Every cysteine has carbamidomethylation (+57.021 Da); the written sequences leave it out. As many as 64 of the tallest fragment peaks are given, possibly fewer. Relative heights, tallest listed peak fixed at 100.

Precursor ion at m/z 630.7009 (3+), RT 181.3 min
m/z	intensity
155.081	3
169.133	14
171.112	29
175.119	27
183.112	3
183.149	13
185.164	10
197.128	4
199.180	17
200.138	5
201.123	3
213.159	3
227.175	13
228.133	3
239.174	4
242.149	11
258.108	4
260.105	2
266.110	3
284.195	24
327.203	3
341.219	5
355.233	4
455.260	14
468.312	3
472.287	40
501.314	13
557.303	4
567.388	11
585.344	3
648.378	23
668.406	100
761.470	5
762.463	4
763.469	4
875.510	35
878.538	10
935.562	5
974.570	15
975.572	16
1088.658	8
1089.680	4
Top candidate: LILQVMQEGPLPVPSIR - 99%
Modifications: none; Elemental formula: C86H148N22O23S; Precursor error: +0.0 ppm; Explained intensity: 57%; Bond coverage: 8 of 16; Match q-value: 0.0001; Neutral mass: 1889.081 Da; Residues whose order the peaks leave open: L3-Q4, M6-E8, P10-L11, P12-V13, P14-I16
Peak labels:
175.12	y1
472.29	y4
668.41	y6
878.54	y8
935.56	y9
227.18	b2
468.31	b4
567.39	b5
455.26	y4-NH3
228.13	y4-NH3^2
763.47	y7-H2O
199.18	a2
155.08	int GP
169.13	int PV-CO
183.11	int SI-H2O
197.13	int PV
201.12	int SI
242.15	int LQ
258.11	int QE
260.11	int MQ
341.22	int LQV
355.23	int ILQ
Apparently also in the isolation window: AVLVNIFGGIVR/2 at m/z 629.39, with b2 171.11, b3 284.20, y5 501.31, y6 648.38, y7 761.47, y8 875.51, y9 974.57

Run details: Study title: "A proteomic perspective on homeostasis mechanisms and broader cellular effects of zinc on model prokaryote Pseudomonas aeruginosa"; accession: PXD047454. Species of origin: Pseudomonas aeruginosa PAO1. Proteins were digested with trypsin. Which instrument? Q Exactive.